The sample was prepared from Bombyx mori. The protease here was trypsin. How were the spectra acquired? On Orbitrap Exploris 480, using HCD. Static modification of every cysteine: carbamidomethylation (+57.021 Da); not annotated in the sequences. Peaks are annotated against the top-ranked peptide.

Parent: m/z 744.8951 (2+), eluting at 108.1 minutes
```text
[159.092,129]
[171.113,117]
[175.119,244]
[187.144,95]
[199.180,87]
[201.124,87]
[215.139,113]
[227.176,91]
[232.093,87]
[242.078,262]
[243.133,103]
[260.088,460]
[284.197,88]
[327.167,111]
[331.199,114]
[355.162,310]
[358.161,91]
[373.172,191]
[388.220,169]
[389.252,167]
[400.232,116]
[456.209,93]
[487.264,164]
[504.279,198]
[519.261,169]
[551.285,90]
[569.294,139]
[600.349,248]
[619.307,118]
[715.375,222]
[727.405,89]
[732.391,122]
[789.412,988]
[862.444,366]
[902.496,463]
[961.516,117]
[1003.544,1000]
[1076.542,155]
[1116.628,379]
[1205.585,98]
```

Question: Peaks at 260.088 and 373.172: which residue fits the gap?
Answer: The gap is 113.084, which matches leucine or isoleucine (L/I), residue mass 113.084.

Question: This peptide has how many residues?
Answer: Peptide length = 14 residues.

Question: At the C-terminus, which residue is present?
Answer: Arginine (R)

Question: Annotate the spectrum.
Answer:
175.12,y1 +R
389.25,y3 +TL
504.28,y4 +D
619.31,y5 +D
732.39,y6 +I
789.41,y7 +G
902.50,y8 +I
1003.54,y9 +T
1116.63,y10 +L
260.09,b3 +DGS
373.17,b4 +L
242.08,b3-18
355.16,b4-18
569.29,b6-18
232.09,a3
171.11,int(IG)
187.14,int(LT-28)
199.18,int(LL-28)
201.12,int(SL)
215.14,int(LT)
227.18,int(LL)
284.20,int(IGI)

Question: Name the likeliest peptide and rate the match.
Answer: DGSLLTIGIDDTLR (confidence 90%)

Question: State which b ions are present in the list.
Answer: b3 and b4.

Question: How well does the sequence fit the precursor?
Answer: By calculation the m/z is 744.8988, which means an error of -5.0 ppm.